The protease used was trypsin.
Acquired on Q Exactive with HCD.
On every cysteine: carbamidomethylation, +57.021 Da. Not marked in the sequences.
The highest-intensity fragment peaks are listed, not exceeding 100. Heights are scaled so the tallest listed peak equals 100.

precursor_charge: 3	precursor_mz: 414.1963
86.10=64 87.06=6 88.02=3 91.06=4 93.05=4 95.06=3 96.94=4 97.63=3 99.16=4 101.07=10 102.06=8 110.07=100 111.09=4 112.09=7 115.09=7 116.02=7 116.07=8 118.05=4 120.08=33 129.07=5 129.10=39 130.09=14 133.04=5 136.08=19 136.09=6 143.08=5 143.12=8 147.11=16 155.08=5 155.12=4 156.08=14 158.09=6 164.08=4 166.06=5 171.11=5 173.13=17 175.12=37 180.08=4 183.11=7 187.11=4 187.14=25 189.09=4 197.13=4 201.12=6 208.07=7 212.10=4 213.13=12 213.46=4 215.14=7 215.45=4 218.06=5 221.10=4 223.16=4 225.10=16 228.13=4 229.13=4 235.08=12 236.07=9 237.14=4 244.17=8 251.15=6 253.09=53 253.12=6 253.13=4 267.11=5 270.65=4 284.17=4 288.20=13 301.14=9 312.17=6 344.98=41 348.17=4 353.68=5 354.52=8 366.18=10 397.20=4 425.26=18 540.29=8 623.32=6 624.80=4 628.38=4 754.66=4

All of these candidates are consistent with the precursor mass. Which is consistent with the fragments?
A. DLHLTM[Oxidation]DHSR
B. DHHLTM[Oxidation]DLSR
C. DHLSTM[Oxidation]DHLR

C = DHLSTM[Oxidation]DHLR. Ion matches (b and y): 2 for A, 2 for B and 8 for C.

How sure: high, 99%
Peak labels:
y1+	175.12
y2+	288.20
y3+	425.26
y3++	213.13
y4+	540.29
y4++	270.65
b2+	253.09
b3+	366.18
y1-NH3+	158.09
b2-H2O+	235.08
a2+	225.10
LS-CO internal	173.13
LS-H2O internal	183.11
ST internal	189.09
LS internal	201.12
HL-CO internal	223.16
HL internal	251.15
imm L/I	86.10
imm H	110.07
imm R-NH3	112.09